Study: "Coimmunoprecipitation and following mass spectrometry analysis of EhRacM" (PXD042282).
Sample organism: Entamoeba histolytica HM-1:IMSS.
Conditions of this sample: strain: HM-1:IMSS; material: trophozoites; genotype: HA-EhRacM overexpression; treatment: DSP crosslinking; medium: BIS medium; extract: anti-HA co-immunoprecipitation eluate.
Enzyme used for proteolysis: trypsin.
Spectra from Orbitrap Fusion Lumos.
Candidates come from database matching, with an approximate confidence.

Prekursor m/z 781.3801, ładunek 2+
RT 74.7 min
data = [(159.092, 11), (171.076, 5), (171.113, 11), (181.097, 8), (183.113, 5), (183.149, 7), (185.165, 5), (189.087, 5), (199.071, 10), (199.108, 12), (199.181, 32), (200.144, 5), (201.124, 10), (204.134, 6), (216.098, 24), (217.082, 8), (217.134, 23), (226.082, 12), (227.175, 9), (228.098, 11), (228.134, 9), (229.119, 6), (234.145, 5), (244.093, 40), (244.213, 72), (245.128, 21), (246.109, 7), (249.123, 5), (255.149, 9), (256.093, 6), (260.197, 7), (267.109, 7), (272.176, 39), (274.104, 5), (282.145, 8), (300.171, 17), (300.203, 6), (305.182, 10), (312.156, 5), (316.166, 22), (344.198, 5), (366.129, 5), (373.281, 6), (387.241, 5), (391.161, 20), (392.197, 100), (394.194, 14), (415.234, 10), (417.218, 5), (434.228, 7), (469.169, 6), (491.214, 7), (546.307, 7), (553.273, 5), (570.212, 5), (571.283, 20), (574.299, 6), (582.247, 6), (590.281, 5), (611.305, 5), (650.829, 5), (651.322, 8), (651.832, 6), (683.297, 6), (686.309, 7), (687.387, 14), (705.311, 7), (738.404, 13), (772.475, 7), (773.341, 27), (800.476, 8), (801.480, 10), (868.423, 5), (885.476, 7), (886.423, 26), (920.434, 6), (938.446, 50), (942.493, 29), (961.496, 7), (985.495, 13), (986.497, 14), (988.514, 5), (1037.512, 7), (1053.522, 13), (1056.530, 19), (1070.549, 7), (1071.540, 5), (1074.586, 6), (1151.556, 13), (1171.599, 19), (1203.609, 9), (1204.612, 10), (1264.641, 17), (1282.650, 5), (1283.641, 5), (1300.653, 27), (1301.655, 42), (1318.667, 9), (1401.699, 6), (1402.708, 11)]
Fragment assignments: y2+ = 260.197, y3+ = 373.281, y6+ = 738.404, y7+ = 885.476, y8+ = 942.493, y9+ = 1070.549, y10+ = 1171.599, y11+ = 1318.667, b2+ = 244.093, b3+ = 391.161, y9-NH3+ = 1053.522, y11-H2O+ = 1300.653, y11-H2O++ = 650.829, y11-NH3++ = 651.322, b2-H2O+ = 226.082, a2+ = 216.098, internal-SYD = 366.129, y11-H2O+ iso1 = 1301.655
Top candidate: NEFTQGFSYDLLK [confident, 99%]
Elemental formula: C72H104N16O23 | Monoisotopic mass: 1560.7460 Da | Mass error: -0.2 ppm | Matched intensity: 23% | Cleavages seen: 8 of 12 | Source protein: E3 ubiquitin-protein ligase listerin (EHI_190430, C4M9T6) | Location: 411-423 | Neutral mass: 1560.746 Da | Residues whose order the peaks leave open: N1-E2, S8-D10, L12-K13